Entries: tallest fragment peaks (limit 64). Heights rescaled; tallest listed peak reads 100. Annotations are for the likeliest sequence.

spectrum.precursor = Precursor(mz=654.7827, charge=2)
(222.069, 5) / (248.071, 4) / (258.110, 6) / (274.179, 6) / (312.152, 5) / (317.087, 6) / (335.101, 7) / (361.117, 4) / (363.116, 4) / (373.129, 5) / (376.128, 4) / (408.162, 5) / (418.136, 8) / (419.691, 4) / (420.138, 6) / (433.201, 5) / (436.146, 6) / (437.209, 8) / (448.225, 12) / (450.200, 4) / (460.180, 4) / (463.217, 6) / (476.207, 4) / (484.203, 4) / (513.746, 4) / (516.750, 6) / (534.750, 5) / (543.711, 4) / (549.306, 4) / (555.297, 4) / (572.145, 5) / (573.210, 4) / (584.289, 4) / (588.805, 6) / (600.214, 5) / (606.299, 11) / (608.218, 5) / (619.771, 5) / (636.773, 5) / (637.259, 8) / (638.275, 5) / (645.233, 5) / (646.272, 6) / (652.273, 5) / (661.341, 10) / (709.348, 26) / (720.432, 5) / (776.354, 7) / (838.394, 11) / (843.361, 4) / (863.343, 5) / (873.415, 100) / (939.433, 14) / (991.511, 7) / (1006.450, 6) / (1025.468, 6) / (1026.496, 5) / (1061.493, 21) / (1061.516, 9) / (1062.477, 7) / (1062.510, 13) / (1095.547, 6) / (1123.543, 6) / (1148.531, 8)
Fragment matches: 448.225 (y(3) +SWR), 661.341 (y(5) +NV), 776.354 (y(6) +D), 873.415 (y(7) +P), 437.209 (y(7)^2), 1061.493 (y(9) +ST), 1148.531 (y(10) +S), 248.071 (b(2) +C[Carbamidomethyl]S), 335.101 (b(3) +S), 436.146 (b(4) +T), 317.087 (b(3)-18), 418.136 (b(4)-18), 646.272 (parent-17^2)
Potential peptides:
  C[Carbamidomethyl]SSTPDNVSWR, high, 99%
Chemical formula: C53H81N17O20S; Error: -4.3 ppm; Matched intensity: 39%; Cleavages seen: 7 of 10; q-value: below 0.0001; From protein: Caspase-1 (CASP1, P29466); Observed mass: 1307.551 Da; Cleavage: one end was not made by the enzyme

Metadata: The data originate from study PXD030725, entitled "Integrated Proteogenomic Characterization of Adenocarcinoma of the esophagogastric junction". Biological source: Homo sapiens. Sample details: material: esophagogastric junction tissue. The peptides result from digestion with trypsin. The spectra were recorded on autoflex.